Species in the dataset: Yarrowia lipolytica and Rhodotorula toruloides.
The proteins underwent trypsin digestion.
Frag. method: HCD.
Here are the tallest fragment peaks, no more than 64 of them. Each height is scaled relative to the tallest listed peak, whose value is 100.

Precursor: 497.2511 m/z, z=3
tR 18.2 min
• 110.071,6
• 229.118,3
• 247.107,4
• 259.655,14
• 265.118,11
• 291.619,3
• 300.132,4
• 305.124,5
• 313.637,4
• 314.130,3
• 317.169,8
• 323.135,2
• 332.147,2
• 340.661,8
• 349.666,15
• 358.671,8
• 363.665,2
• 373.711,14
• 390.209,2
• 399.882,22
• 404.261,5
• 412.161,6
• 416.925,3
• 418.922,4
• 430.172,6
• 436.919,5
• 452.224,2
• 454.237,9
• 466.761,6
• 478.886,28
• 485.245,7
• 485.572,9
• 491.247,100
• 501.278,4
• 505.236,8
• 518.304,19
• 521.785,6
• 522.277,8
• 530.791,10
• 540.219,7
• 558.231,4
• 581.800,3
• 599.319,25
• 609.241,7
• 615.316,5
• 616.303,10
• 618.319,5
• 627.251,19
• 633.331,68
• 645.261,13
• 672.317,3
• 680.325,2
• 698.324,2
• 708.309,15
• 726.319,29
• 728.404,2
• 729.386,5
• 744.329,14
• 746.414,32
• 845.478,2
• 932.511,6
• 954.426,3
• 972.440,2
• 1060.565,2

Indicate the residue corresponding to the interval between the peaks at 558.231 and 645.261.
The residue matching the gap of 87.030 is serine (S), residue mass 87.032.

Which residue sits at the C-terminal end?
Lysine [K].

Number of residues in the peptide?
A total of 12 residues.

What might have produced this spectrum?
EYHQSVIDNTRK
Confidence in the match: very strong, 99%

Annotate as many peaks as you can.
ion	m/z
H immonium	110.07
int. ID	229.12
y4++	259.66
a2	265.12
b5-H2O++	314.13
y5++	317.17
b5++	323.14
b6-H2O++	363.67
y6++	373.71
y10+++	399.88
y3	404.26
b3-H2O	412.16
b3	430.17
int. HQSV	452.22
y11+++	454.24
y8++	466.76
precursor-H2O+++	491.25
y4-NH3	501.28
y4	518.30
y9-H2O++	521.79
y9-NH3++	522.28
y9++	530.79
b4-H2O	540.22
b4	558.23
y10++	599.32
y5-H2O	615.32
y5-NH3	616.30
b5-H2O	627.25
y5	633.33
b5	645.26
b11++	672.32
b6-H2O	726.32
y6-H2O	728.40
y6-NH3	729.39
b6	744.33
y6	746.41
y7	845.48
y8	932.51
b8-H2O	954.43
b8	972.44
y9	1060.57